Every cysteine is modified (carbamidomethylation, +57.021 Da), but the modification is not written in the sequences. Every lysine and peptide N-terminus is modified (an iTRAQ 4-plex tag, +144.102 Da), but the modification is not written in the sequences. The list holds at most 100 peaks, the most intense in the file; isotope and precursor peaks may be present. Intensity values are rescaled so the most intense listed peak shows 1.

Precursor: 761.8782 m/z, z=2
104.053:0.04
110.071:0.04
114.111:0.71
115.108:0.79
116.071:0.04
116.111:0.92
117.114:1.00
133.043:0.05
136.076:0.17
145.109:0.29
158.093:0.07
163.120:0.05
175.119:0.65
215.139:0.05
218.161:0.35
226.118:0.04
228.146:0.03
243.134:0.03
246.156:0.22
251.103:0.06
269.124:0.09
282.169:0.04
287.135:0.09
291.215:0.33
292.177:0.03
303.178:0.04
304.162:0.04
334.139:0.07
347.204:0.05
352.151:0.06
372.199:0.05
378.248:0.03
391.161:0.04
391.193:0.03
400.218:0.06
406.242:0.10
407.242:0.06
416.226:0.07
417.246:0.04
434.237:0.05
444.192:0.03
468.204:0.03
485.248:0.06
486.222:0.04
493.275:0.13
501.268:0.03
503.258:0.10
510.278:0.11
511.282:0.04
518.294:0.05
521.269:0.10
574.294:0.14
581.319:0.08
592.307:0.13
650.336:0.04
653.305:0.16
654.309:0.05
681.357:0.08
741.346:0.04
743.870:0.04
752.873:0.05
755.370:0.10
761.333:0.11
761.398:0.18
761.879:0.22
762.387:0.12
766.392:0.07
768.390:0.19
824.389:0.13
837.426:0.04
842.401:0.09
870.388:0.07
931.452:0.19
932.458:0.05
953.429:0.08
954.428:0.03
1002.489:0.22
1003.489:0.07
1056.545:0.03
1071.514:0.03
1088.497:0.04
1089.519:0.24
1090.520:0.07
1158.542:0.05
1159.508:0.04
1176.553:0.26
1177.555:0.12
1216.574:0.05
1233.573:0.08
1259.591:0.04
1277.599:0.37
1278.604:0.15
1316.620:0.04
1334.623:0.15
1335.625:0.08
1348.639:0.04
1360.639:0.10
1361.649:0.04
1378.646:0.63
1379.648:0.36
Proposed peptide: TTSSAYSYTLER
Certainty: 0.99
Chemical formula: C63[13C]3H103N16[15N]O24; Calculated monoisotopic mass: 1521.7433 Da; Cleavages seen: 11 of 11; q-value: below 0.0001; Protein's organism: Mus musculus; Measured neutral mass: 1521.742 Da; Residues whose order the peaks leave open: none
Marked peaks: 114.111 reporter, 115.108 reporter, 116.111 reporter, 117.114 reporter, 136.076 immonium Y, 145.109 whole tag, 158.093 y1-NH3, 175.119 y1, 215.139 int TL, 218.161 a1, 243.134 int LE, 246.156 b1, 251.103 int YS, 287.135 y2-NH3, 304.162 y2, 334.139 int SYT-H2O, 347.204 b2, 352.151 int SYT, 400.218 y3-NH3, 406.242 a3, 407.242 a3 isotope, 416.226 b3-H2O, 417.246 y3, 434.237 b3, 493.275 a4, 501.268 y4-NH3, 503.258 b4-H2O, 518.294 y4, 521.269 b4, 574.294 b5-H2O, 592.307 b5, 681.357 y5, 752.873 p-H2O++, 755.370 b6, 761.879 p++, 762.387 p++ isotope, 768.390 y6, 824.389 b7-H2O, 842.401 b7, 931.452 y7, 932.458 y7 isotope, 1002.489 y8, 1003.489 y8 isotope, 1071.514 y9-H2O, 1088.497 b9-H2O, 1089.519 y9, 1090.520 y9 isotope, 1158.542 y10-H2O, 1176.553 y10, 1177.555 y10 isotope, 1259.591 y11-H2O, 1277.599 y11, 1278.604 y11 isotope, 1348.639 b11

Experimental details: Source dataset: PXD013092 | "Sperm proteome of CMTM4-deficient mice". The origin of the sample is Mus musculus. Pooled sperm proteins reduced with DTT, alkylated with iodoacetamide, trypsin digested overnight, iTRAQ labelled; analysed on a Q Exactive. Conditions of this sample: material: sperm; itraq mix: Cmtm4 knockout and wild type. The peptides result from digestion with trypsin. The data come from Q Exactive.